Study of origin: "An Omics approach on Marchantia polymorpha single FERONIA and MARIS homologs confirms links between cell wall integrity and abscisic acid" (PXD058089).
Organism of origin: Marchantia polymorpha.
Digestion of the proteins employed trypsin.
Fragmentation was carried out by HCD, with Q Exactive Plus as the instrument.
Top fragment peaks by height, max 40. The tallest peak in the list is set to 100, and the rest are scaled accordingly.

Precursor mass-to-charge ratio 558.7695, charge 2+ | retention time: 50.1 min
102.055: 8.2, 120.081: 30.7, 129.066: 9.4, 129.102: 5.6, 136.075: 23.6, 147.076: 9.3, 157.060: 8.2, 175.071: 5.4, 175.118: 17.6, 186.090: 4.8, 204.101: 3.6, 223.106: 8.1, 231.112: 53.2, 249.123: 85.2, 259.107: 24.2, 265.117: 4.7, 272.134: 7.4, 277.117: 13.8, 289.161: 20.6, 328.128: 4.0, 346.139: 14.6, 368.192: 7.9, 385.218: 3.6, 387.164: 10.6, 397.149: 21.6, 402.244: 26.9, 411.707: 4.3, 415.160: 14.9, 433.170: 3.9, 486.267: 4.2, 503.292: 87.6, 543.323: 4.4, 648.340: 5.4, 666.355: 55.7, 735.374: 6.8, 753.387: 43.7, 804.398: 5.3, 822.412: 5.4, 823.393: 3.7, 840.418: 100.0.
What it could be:
#1 EFSSYTLNR | 0.99
Mods: none
Molecular formula: C49H73N13O17
Calculated mass: 1115.5247 Da
Error: -0.3 ppm
Bond coverage: 7 of 8
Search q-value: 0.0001
Neutral mass: 1115.524 Da
Order not shown by the fragments: E1-F2
Interpreted peaks:
102.06	a1+
120.08	imm. F
136.08	imm. Y
147.08	int SS-CO
157.06	int SS-H2O
175.07	int SS
175.12	y1+
249.12	a2+
259.11	b2-H2O+
265.12	int YT
272.13	y2-NH3+
277.12	b2+
289.16	y2+
346.14	b3-H2O+
368.19	y6-H2O++
385.22	y3-NH3+
402.24	y3+
411.71	y7-H2O++
433.17	b4-H2O+
486.27	y4-NH3+
503.29	y4+
648.34	y5-H2O+
666.36	y5+
735.37	y6-H2O+
753.39	y6+
822.41	y7-H2O+
823.39	y7-NH3+
840.42	y7+